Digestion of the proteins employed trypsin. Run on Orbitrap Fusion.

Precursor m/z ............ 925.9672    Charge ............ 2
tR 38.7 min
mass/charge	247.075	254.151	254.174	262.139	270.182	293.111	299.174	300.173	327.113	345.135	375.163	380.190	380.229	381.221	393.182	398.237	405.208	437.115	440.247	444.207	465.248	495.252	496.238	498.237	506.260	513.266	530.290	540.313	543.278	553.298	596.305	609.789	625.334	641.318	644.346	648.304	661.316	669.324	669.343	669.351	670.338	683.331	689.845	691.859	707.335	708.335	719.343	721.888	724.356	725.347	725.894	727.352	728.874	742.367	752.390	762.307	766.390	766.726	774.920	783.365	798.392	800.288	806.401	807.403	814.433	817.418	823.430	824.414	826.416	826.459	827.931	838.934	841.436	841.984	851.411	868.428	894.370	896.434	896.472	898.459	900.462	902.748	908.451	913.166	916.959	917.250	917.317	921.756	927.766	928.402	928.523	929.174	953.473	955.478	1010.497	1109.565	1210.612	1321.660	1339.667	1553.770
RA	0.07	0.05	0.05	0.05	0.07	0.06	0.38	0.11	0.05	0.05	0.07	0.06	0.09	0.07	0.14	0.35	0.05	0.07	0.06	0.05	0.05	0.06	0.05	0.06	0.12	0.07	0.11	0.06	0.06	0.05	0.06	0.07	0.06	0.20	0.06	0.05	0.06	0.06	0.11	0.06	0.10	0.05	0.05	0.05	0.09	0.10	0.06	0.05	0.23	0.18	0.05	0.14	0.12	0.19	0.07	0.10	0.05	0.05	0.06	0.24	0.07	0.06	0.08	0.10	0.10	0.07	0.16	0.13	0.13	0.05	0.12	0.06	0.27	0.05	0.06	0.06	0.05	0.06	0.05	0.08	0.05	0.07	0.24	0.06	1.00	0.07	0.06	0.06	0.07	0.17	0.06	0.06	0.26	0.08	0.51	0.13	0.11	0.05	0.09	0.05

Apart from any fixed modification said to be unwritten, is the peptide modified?
None.

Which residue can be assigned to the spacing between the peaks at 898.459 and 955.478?
The separation is 57.019, consistent with glycine (G) at residue mass 57.021.

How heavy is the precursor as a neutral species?
1849.920 Da, the result of (m/z minus 1.00728) times 2.

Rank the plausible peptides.
QAVVDQTVGGINYLMDK (99%)

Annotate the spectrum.
| m/z | ion |
|---|---|
| 247.075 | MD internal |
| 262.139 | y(2) |
| 270.182 | AVV internal |
| 299.174 | b(3) |
| 375.163 | y(3)-H2O |
| 380.229 | b(4)-H2O |
| 393.182 | y(3) |
| 398.237 | b(4) |
| 444.207 | VDQT internal |
| 495.252 | b(5)-H2O |
| 496.238 | b(5)-NH3 |
| 506.260 | y(4) |
| 513.266 | b(5) |
| 641.318 | b(6) |
| 661.316 | y(12)-NH3++ |
| 669.324 | y(5) |
| 724.356 | b(7)-H2O |
| 725.347 | b(7)-NH3 |
| 727.352 | y(13)++ |
| 742.367 | b(7) |
| 783.365 | y(6) |
| 817.418 | y(15)-H2O++ |
| 823.430 | b(8)-H2O |
| 824.414 | b(8)-NH3 |
| 826.416 | y(15)++ |
| 841.436 | b(8) |
| 898.459 | b(9) |
| 916.959 | p-H2O++ |
| 953.473 | y(8) |
| 955.478 | b(10) |
| 1010.497 | y(9) |
| 1109.565 | y(10) |
| 1210.612 | y(11) |
| 1321.660 | y(12)-NH3 |

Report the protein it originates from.
Dihydrolipoyl dehydrogenase (SAMN02927916_1780, A0ABY0LPA3, Flavobacterium anhuiense), residues 89 to 105 (not unique: other genes encoding it, 2).

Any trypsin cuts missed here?
None present.

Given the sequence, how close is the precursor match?
Calculated m/z: 925.9695; error: -2.5 ppm.